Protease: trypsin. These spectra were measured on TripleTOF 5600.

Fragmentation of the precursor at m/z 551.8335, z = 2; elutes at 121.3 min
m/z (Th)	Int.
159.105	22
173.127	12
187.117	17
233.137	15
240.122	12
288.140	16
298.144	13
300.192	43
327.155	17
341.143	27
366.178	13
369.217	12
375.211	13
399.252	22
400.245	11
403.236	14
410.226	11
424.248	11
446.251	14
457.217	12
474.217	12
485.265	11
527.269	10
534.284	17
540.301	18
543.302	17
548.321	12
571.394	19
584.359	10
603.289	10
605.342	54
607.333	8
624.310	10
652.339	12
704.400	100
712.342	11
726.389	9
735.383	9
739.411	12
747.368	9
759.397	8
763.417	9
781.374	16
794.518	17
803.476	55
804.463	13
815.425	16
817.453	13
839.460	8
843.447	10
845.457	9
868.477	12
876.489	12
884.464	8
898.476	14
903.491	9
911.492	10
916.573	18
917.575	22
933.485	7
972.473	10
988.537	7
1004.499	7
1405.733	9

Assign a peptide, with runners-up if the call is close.
SVIVVGPYLR
Chance of being right: 99%
Competing matches: nothing close

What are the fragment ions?
b3 = 300.192, y4 = 548.321, y5 = 605.342, y6 = 704.400, y7 = 803.476, y8 = 916.573

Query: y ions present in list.
y4, y5, y6, y7 and y8.

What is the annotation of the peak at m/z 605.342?
That's y5 at m/z 605.342, in other words the last 5 residues (GPYLR), charge 1+.

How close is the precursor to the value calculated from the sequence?
theoretical_mz=551.8346; error=-2.0 ppm.